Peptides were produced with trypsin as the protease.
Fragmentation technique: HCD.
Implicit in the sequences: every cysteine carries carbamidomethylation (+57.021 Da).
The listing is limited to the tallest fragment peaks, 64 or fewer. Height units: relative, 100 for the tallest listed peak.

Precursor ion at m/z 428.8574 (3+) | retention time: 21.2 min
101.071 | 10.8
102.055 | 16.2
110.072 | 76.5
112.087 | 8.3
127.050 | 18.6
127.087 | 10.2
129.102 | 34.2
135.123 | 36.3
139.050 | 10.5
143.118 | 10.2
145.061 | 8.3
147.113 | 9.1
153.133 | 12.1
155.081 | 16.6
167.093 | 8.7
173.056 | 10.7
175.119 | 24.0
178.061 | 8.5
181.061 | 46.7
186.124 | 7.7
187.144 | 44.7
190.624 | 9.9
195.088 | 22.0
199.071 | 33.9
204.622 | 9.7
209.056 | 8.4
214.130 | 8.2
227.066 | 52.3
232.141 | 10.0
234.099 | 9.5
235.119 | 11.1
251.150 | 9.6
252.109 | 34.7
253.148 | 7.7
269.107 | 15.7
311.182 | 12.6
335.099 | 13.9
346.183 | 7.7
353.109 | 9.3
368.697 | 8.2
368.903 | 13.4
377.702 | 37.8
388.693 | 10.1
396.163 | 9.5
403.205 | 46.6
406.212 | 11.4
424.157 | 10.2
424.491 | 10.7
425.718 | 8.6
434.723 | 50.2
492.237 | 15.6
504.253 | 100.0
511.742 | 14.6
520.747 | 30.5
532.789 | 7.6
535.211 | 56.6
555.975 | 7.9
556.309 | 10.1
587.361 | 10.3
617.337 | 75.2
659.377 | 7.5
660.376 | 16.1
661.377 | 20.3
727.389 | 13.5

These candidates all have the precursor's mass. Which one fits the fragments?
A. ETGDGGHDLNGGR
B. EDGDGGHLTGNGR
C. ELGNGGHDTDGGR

EDGDGGHLTGNGR, choice B. Compare the matched b and y ions: 3 for A, 11 for B and 2 for C.

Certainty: 0.99
Ion assignments: 102.055 (a1), 110.072 (H immonium), 112.087 (R-17 immonium), 145.061 (internal DG-28), 167.093 (internal GH-28), 173.056 (internal DG), 175.119 (y1), 195.088 (internal GH), 214.130 (y2-18), 227.066 (b2-18), 232.141 (y2), 251.150 (internal HL), 252.109 (internal GGH), 346.183 (y3), 368.697 (y7-18(2+)), 377.702 (y7(2+)), 403.205 (y4), 406.212 (y8(2+)), 425.718 (y9-18(2+)), 434.723 (y9(2+)), 492.237 (y10(2+)), 504.253 (y5), 511.742 (y11-18(2+)), 520.747 (y11(2+)), 617.337 (y6)